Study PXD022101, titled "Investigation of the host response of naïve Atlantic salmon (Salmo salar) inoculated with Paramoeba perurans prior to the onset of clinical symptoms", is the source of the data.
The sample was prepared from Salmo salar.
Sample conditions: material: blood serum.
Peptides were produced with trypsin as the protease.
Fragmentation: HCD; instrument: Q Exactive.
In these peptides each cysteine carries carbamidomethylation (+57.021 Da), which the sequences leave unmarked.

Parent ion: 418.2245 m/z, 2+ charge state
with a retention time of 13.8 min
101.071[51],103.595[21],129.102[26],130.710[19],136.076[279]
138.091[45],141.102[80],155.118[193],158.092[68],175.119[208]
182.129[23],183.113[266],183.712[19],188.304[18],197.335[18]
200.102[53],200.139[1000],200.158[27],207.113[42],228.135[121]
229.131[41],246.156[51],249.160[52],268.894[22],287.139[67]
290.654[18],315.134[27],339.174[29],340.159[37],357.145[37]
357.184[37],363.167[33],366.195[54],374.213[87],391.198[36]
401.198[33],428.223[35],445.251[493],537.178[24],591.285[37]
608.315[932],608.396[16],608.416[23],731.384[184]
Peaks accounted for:
Q immonium 101.07
Y immonium 136.08
y1-NH3 158.09
y1 175.12
internal AQ 200.10
a2 200.14
b2 228.14
y2-NH3 229.13
y2 246.16
y3-NH3 357.18
internal YAQ 363.17
y3 374.21
b3 391.20
y4-NH3 428.22
y4 445.25
y5-NH3 591.29
y5 608.32
Candidate: NLYAQAR
Estimated probability: 99%
Elemental formula: C36H58N12O11; Monoisotopic mass: 834.4348 Da; Share of listed intensity explained: 72%; Backbone bonds with an ion: 5 of 6; Measured neutral mass: 834.434 Da